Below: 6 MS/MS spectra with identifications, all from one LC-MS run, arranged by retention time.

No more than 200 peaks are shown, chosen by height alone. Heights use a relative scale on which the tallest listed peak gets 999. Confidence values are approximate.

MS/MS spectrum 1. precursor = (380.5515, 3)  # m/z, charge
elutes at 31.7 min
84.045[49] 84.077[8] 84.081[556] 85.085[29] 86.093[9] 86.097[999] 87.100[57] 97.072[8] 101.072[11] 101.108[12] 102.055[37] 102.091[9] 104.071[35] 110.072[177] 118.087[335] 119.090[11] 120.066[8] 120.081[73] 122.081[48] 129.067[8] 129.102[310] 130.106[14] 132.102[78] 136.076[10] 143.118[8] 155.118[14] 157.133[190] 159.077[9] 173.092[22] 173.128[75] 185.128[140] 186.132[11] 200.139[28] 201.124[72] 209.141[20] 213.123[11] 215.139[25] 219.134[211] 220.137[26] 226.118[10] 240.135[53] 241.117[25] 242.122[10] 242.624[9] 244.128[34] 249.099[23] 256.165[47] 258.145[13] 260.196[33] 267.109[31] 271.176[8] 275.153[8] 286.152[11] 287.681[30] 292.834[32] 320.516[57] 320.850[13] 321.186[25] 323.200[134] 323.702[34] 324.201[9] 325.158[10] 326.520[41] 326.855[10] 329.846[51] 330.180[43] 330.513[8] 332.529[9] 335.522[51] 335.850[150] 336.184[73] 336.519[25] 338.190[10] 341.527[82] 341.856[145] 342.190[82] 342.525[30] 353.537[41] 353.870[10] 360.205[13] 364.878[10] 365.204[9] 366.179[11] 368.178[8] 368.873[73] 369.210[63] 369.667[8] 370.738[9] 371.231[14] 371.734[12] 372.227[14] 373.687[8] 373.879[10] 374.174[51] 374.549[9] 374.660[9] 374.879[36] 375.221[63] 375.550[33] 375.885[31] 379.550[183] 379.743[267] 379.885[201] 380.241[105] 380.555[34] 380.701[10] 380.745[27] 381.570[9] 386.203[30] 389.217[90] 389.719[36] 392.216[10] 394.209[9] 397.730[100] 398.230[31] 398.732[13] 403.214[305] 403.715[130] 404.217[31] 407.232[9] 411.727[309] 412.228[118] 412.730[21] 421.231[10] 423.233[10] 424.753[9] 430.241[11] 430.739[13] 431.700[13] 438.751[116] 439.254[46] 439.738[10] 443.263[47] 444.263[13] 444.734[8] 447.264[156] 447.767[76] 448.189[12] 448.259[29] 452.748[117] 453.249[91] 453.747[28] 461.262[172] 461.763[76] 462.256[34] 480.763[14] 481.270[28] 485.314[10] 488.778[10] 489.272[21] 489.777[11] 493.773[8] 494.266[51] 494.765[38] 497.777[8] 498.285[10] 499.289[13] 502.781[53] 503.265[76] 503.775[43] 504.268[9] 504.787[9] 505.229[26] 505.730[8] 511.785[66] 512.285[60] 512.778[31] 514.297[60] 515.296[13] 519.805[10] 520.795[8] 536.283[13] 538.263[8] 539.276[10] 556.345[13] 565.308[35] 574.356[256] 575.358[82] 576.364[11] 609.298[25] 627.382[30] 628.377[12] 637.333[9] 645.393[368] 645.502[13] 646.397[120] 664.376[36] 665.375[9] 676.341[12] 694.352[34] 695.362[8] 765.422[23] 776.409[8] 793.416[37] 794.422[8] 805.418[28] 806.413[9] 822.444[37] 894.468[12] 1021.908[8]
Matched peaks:
y1 +V: 118.087
y2 +T: 219.134
b2 +KE: 258.145
b4 +KG: 443.263
b5 +L: 556.345
b7 +EH: 822.444
b7++: 411.727
b8++ +V: 461.262
b9++ +T: 511.785
y2-H2O: 201.124
b2-H2O: 240.135
b2-NH3: 241.117
b7-NH3: 805.418
b7-NH3++: 403.214
b8-NH3++: 452.748
b9-H2O++: 502.781
a1: 101.108
prec-H2O+++: 374.549
prec-NH3+++: 374.879
prec+++: 380.555
int(EHV): 366.179
Imm-E-H2O: 84.045
Imm-K-NH3: 84.081
Imm-L/I: 86.097
Imm-E: 102.055
Imm-H: 110.072
Imm-K-NH3 isotope: 85.085
Imm-L/I isotope: 87.100
y1 isotope: 119.090
y2 isotope: 220.137
b2-NH3 isotope: 242.122
b7-NH3++ isotope: 403.715
b7-NH3++ 2nd isotope: 404.217
b7++ isotope: 412.228
b7++ 2nd isotope: 412.730
b4 isotope: 444.263
b8-NH3++ isotope: 453.249
b8-NH3++ 2nd isotope: 453.747
b8++ isotope: 461.763
b9++ isotope: 512.285
What it could be: {"KEKGLEHVTV": "99%"}
Bond coverage: 6 of 9 | Source protein: Transcription and mRNA export factor ENY2 (ENY2, Q9NPA8) | Residues: 55-64 | Residues the ladder does not order: K1-E2, K3-G4, E6-H7

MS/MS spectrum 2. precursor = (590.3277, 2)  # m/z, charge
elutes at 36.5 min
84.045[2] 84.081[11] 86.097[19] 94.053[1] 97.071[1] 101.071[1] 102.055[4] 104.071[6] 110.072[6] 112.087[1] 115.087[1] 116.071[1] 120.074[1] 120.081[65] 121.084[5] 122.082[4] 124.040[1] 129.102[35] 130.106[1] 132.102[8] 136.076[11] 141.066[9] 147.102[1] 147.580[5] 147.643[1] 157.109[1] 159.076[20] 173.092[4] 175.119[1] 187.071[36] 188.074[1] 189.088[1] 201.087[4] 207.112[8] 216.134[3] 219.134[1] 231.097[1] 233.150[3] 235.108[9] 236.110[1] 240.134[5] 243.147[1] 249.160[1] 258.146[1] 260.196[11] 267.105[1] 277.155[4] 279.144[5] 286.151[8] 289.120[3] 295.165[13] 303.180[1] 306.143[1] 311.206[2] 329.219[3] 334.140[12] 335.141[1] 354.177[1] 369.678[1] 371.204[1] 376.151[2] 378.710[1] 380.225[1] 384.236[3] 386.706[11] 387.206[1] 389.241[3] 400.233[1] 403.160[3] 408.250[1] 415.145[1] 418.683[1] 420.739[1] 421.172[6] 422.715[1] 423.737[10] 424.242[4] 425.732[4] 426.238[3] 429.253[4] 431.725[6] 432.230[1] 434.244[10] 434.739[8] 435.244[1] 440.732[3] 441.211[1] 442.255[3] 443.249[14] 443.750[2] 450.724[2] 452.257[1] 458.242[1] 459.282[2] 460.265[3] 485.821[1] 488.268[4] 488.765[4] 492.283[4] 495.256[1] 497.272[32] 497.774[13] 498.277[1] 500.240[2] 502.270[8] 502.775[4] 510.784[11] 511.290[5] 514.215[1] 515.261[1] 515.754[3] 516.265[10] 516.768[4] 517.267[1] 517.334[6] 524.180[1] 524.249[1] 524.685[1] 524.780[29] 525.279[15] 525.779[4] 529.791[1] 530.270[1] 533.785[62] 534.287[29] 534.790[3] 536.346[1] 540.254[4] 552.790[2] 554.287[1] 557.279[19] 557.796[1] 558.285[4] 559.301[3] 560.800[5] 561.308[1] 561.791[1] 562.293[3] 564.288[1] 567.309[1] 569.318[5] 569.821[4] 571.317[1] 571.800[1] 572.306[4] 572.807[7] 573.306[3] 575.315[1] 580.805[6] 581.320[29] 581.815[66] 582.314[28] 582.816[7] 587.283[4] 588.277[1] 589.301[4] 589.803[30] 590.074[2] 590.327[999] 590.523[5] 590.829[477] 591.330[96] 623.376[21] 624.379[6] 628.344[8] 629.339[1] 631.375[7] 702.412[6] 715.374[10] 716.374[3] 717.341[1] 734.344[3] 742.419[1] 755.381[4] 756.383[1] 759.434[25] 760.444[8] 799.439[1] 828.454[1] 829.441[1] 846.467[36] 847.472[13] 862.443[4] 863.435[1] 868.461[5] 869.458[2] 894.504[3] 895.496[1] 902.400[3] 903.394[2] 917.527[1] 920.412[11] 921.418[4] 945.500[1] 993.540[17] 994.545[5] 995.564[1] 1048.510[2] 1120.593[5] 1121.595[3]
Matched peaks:
y1 +L: 132.102
y2 +Y: 295.165
y3 +L: 408.250
y4 +K: 536.346
y5 +S: 623.376
y7 +RD: 894.504
b2 +RE: 286.151
b3 +R: 442.255
b4 +D: 557.279
b4++: 279.144
b6++ +SK: 386.706
b7++ +L: 443.249
b8++ +Y: 524.780
y2-H2O: 277.155
b4-NH3: 540.254
b6-NH3: 755.381
b7-NH3: 868.461
b7-H2O++: 434.244
b7-NH3++: 434.739
b8-NH3++: 516.265
prec-H2O++: 581.320
prec-NH3++: 581.815
prec++: 590.327
int(SKL-H2O): 311.206
int(SKL): 329.219
int(SKLY): 492.283
Imm-E-H2O: 84.045
Imm-K-NH3: 84.081
Imm-L/I: 86.097
Imm-E: 102.055
Imm-R-NH3: 112.087
Imm-Y: 136.076
b6++ isotope: 387.206
b7-NH3++ isotope: 435.244
b7++ isotope: 443.750
b8-NH3++ isotope: 516.768
b8-NH3++ 2nd isotope: 517.267
b8++ isotope: 525.279
b8++ 2nd isotope: 525.779
b4 isotope: 558.285
prec-NH3++ isotope: 582.314
prec-NH3++ 2nd isotope: 582.816
prec++ isotope: 590.829
prec++ 2nd isotope: 591.330
y5 isotope: 624.379
b6-NH3 isotope: 756.383
b7-NH3 isotope: 869.458
What it could be: {"RERDSKLYL": "99%"}
Bond coverage: 7 of 8 | Source protein: Vacuolar ATPase assembly protein VMA12 (VMA12, Q8N511) | Residues: 68-76 | Residues the ladder does not order: R1-E2
Another precursor seems to contribute: GEFSGANKEKL (2+), giving b2 187.071, y2 260.196, b3 334.140, y3 389.241, b4 421.172, y4 517.334, y5 631.375, y6 702.412, y7 759.434, y8 846.467, b9 920.412, y9 993.540, b10 1048.510

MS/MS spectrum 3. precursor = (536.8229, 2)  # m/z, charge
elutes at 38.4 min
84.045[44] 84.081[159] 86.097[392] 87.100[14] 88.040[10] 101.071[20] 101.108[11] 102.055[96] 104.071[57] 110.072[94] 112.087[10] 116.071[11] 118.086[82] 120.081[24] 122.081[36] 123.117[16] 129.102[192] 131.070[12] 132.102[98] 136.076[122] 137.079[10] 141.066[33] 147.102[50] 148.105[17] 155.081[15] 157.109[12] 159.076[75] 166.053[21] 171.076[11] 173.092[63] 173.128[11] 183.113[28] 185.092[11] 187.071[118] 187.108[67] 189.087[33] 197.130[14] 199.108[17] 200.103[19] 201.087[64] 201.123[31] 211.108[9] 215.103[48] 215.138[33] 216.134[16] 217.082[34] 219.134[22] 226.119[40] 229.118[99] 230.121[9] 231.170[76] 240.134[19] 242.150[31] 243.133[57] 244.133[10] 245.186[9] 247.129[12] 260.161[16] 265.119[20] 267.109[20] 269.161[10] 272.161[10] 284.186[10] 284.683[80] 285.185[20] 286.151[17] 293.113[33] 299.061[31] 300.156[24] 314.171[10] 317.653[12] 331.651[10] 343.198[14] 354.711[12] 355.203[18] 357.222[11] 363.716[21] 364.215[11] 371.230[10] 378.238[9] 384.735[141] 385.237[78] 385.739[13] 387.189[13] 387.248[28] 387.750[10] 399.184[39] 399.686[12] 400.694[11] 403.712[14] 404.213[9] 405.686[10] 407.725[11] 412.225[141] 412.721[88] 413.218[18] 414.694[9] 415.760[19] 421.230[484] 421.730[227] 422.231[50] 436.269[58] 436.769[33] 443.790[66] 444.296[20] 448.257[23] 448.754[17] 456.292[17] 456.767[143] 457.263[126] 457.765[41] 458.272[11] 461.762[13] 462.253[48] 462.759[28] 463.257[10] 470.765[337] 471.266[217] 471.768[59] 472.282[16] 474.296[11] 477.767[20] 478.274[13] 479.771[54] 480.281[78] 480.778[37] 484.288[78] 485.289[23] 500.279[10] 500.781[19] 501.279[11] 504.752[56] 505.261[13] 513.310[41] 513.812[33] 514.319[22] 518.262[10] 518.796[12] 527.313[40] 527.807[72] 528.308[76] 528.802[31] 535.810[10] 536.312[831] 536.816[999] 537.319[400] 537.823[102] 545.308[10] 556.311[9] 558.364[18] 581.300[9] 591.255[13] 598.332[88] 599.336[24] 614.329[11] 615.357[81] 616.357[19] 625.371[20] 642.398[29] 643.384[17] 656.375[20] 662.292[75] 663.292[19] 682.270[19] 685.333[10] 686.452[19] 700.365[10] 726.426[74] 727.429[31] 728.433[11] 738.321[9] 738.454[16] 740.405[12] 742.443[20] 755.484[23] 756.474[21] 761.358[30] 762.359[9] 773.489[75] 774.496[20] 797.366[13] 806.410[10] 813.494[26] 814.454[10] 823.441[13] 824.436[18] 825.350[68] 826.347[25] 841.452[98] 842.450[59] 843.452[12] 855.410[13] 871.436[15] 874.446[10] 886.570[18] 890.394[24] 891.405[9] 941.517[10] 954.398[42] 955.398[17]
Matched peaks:
y1 +I: 132.102
y2 +Q: 260.161
y5 +KVA: 558.364
y6 +K: 686.452
y7 +S: 773.489
y7++: 387.248
y8 +I: 886.570
y8++: 443.790
b2 +GE: 187.071
b3 +I: 300.156
b4 +S: 387.189
b6 +KK: 643.384
b7 +V: 742.443
b8 +A: 813.494
y2-H2O: 242.150
y2-NH3: 243.133
y3-NH3: 314.171
y7-H2O: 755.484
y7-NH3: 756.474
y7-H2O++: 378.238
b6-H2O: 625.371
a2: 159.076
a3: 272.161
prec-NH3++: 528.308
Imm-E-H2O: 84.045
Imm-K-NH3: 84.081
Imm-L/I: 86.097
Imm-Q: 101.071
Imm-K: 101.108
Imm-E: 102.055
Imm-L/I isotope: 87.100
y2-NH3 isotope: 244.133
y7++ isotope: 387.750
y7 isotope: 774.496
What it could be: {"GEISKKVAQI": "99%"}
Bond coverage: 8 of 9 | Source protein: Pre-mRNA-splicing factor ISY1 homolog (ISY1, Q9ULR0) | Residues: 51-60 | Residues the ladder does not order: G1-E2
Another precursor seems to contribute: REVVNKDVL (2+), giving y2 231.170, b2 286.151, y4 474.296, b4 484.288, b5 598.332, b6 726.426, b7 841.452

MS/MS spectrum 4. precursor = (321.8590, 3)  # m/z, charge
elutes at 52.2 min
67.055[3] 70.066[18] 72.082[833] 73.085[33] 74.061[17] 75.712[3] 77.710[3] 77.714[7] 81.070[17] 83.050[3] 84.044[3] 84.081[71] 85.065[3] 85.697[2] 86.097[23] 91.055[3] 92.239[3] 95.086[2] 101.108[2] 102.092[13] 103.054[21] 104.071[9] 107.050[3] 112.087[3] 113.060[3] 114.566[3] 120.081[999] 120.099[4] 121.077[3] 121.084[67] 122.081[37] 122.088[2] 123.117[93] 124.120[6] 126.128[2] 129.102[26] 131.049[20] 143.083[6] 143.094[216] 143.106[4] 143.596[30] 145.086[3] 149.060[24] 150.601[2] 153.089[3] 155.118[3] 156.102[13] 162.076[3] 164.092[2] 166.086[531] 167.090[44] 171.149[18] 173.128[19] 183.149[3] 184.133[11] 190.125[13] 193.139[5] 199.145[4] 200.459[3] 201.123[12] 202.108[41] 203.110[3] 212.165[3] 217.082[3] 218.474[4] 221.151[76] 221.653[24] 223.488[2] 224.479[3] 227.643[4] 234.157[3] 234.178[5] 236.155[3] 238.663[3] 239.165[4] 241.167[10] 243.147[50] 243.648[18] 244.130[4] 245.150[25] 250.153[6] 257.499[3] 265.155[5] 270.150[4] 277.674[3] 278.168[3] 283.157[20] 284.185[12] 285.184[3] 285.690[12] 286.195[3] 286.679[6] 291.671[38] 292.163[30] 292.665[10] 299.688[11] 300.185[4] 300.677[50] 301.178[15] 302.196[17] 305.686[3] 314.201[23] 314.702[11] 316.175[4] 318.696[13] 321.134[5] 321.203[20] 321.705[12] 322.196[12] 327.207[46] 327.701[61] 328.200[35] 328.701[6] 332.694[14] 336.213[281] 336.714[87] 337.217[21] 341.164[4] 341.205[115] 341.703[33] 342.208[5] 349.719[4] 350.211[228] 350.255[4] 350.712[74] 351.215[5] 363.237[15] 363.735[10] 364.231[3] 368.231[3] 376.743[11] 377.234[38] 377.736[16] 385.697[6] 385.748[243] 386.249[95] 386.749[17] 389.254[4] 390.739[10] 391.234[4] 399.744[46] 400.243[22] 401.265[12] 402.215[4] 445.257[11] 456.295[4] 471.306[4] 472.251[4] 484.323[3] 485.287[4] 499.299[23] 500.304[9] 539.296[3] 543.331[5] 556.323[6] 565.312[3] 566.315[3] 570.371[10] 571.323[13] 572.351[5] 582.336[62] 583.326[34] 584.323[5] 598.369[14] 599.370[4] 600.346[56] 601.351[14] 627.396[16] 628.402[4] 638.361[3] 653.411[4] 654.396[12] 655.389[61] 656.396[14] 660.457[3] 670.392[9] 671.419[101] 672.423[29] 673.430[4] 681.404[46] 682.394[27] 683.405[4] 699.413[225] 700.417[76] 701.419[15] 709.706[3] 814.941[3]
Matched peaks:
y1 +F: 166.086
y2 +V: 265.155
b2 +KD: 244.130
b4 +RV: 499.299
b4++: 250.153
b5 +T: 600.346
b5++: 300.677
b6 +V: 699.413
b6++: 350.211
b7++ +V: 399.744
b5-H2O: 582.336
b5-H2O++: 291.671
b5-NH3++: 292.163
b6-H2O: 681.404
b6-NH3: 682.394
b6-H2O++: 341.205
b7-H2O++: 390.739
b7-NH3++: 391.234
a1: 101.108
a4: 471.306
a5: 572.351
a6: 671.419
int(VV-CO): 171.149
int(VT-CO): 173.128
int(VV): 199.145
int(VT): 201.123
int(RVTV): 456.295
int(DRVT): 472.251
Imm-V: 72.082
Imm-T: 74.061
Imm-K-NH3: 84.081
Imm-R-NH3: 112.087
Imm-F: 120.081
Imm-V isotope: 73.085
Imm-F isotope: 121.084
Imm-F 2nd isotope: 122.088
y1 isotope: 167.090
b5-NH3++ isotope: 292.665
b5++ isotope: 301.178
b6++ isotope: 350.712
b6++ 2nd isotope: 351.215
b7++ isotope: 400.243
b4 isotope: 500.304
b5 isotope: 601.351
a6 isotope: 672.423
a6 2nd isotope: 673.430
b6 isotope: 700.417
b6 2nd isotope: 701.419
What it could be: {"KDRVTVVF": "98%"}
Bond coverage: 5 of 7 | Source protein: Actin-related protein 2/3 complex subunit 2 (ARPC2, O15144) | Residues: 158-165 | Residues the ladder does not order: K1-D2, R3-V4

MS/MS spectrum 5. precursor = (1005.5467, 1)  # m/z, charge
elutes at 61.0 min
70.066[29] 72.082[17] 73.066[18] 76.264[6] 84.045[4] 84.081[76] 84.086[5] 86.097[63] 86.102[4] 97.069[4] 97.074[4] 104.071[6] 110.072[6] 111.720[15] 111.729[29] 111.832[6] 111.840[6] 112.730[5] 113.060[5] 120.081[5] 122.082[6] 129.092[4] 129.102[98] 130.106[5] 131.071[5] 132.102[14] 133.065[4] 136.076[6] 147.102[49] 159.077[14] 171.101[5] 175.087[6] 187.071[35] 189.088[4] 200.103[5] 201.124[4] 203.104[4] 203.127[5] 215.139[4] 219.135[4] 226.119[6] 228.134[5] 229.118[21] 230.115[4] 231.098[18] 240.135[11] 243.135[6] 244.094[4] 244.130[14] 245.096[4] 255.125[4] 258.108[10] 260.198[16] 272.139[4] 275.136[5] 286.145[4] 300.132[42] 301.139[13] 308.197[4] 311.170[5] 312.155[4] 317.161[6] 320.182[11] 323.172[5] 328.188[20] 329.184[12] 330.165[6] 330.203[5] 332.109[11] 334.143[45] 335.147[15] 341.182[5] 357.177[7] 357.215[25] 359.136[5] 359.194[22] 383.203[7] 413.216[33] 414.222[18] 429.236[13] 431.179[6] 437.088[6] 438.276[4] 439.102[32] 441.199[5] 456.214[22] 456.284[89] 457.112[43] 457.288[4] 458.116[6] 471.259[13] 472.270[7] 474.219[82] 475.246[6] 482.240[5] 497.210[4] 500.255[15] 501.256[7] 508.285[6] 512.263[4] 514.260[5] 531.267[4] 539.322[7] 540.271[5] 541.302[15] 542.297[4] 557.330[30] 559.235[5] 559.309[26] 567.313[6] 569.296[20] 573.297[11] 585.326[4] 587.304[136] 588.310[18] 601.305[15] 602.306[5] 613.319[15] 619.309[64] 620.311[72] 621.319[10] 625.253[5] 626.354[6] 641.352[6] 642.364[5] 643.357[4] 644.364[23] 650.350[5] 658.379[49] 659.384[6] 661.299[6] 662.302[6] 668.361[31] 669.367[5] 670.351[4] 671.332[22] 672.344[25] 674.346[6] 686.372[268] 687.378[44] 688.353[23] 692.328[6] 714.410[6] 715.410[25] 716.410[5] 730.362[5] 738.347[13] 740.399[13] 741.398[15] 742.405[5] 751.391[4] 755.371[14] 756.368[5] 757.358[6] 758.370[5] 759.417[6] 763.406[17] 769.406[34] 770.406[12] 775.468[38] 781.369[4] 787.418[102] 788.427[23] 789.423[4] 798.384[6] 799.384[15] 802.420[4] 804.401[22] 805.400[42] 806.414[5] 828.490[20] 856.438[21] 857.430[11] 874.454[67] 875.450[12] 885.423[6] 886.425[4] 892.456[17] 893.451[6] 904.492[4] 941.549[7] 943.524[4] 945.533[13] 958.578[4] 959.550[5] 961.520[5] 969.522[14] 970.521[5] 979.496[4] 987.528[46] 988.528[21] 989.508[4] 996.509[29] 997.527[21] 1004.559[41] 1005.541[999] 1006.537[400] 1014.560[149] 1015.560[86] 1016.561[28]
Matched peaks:
y1 +L: 132.102
y2 +S: 219.135
y3 +T: 320.182
y8: 904.492
b2 +TE: 231.098
b3 +K: 359.194
b4 +D: 474.219
b5 +L: 587.304
b6 +V: 686.372
b7 +T: 787.418
b8 +S: 874.454
y2-H2O: 201.124
b4-H2O: 456.214
b5-H2O: 569.296
b6-H2O: 668.361
b7-H2O: 769.406
b8-H2O: 856.438
b8-NH3: 857.430
a2: 203.104
a5: 559.309
a6: 658.379
prec-H2O: 987.528
prec: 1005.541
int(DLV): 328.188
int(KDL): 357.215
int(DLVT): 429.236
int(KDLV): 456.284
Imm-V: 72.082
Imm-E-H2O: 84.045
Imm-K-NH3: 84.081
Imm-L/I: 86.097
int(KDLV) isotope: 457.288
b5 isotope: 588.310
a6 isotope: 659.384
b6-H2O isotope: 669.367
b6 isotope: 687.378
b7-H2O isotope: 770.406
b7 isotope: 788.427
b8 isotope: 875.450
prec-H2O isotope: 988.528
prec isotope: 1006.537
What it could be: {"TEKDLVTSL": "99%"}
Bond coverage: 8 of 8 | Source protein: Prolyl 4-hydroxylase subunit alpha-1 (P4HA1, P13674) | Residues: 34-42 | Residues the ladder does not order: none

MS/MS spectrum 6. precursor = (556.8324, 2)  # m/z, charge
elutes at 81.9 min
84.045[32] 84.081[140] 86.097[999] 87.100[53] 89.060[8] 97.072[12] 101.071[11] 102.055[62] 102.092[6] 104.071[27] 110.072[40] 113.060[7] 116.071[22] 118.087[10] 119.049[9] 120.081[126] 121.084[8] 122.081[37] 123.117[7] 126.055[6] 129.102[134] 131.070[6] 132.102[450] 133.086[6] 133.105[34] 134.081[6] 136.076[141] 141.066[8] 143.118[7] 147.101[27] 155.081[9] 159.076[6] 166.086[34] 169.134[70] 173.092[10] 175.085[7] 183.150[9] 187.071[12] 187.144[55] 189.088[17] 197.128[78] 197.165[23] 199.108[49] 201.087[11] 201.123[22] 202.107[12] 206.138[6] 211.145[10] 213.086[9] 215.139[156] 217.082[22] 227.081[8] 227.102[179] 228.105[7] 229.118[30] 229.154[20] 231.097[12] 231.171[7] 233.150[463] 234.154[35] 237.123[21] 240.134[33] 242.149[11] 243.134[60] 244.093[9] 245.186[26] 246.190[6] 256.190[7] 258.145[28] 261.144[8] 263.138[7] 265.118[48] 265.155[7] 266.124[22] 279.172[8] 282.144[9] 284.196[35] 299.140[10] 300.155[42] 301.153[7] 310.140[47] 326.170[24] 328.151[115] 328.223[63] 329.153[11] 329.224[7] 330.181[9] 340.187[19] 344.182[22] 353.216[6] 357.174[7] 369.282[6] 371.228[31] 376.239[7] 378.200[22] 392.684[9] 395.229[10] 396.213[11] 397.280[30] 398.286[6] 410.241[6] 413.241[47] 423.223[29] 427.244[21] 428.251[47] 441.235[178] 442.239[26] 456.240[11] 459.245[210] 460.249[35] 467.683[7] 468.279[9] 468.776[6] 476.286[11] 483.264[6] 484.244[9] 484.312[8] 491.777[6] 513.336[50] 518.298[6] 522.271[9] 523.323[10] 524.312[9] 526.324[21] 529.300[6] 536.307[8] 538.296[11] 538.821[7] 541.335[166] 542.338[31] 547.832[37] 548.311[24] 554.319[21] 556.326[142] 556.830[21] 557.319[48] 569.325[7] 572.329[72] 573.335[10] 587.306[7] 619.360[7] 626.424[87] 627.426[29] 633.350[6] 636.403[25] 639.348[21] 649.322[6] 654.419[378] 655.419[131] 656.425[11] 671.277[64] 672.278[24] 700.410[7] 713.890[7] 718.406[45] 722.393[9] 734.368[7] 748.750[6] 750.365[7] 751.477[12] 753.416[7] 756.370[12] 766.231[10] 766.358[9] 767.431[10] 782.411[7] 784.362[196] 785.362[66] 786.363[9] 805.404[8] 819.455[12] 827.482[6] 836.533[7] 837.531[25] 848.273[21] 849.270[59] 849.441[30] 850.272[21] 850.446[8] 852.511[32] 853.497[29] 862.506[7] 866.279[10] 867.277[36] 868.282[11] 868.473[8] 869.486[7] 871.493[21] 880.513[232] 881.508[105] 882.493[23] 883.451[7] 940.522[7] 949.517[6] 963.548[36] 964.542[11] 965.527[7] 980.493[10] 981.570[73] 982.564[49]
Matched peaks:
y1 +L: 132.102
y2 +T: 233.150
y4 +PE: 459.245
y5 +L: 572.329
b2 +KE: 258.145
b4 +GL: 428.251
b5 +I: 541.335
b6 +L: 654.419
b7 +P: 751.477
b7++: 376.239
b8 +E: 880.513
b9 +T: 981.570
y2-H2O: 215.139
y3-H2O: 344.182
y4-H2O: 441.235
y5-H2O: 554.319
b2-H2O: 240.134
b4-H2O: 410.241
b5-H2O: 523.323
b5-NH3: 524.312
b6-H2O: 636.403
b8-H2O: 862.506
b9-H2O: 963.548
a5: 513.336
a6: 626.424
prec-H2O++: 547.832
prec++: 556.830
int(EG-CO): 159.076
int(LP-CO): 183.150
int(EG): 187.071
int(PE-CO): 199.108
int(LP): 211.145
int(ET-H2O): 213.086
int(PE): 227.102
int(ET): 231.097
int(EGL-H2O): 282.144
int(GLI): 284.196
int(EGL): 300.155
int(PET-H2O): 310.140
int(PET): 328.151
int(LPE): 340.187
int(GLIL): 397.280
int(EGLI): 413.241
Imm-E-H2O: 84.045
Imm-K-NH3: 84.081
Imm-L/I: 86.097
Imm-E: 102.055
Imm-L/I isotope: 87.100
y1 isotope: 133.105
int(PE) isotope: 228.105
y2 isotope: 234.154
int(PET) isotope: 329.153
int(GLIL) isotope: 398.286
y4-H2O isotope: 442.239
y4 isotope: 460.249
b5 isotope: 542.338
y5 isotope: 573.335
a6 isotope: 627.426
b6 isotope: 655.419
b6 2nd isotope: 656.425
What it could be: {"KEGLILPETL": "99%"}
Bond coverage: 7 of 9 | Source protein: Cyclic AMP-responsive element-binding protein 3 (CREB3, O43889) | Residues: 132-141 | Residues the ladder does not order: K1-E2, G3-L4

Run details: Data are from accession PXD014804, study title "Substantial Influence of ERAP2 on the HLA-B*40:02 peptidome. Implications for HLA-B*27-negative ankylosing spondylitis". The sample analysed here came from Homo sapiens. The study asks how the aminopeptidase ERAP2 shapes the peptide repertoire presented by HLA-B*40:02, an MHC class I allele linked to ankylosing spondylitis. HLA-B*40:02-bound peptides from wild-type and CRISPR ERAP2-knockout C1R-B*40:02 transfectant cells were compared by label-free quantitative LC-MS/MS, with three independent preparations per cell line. The workflow contained no protease digestion step. Mass spectrometer Q Exactive, fragmentation HCD.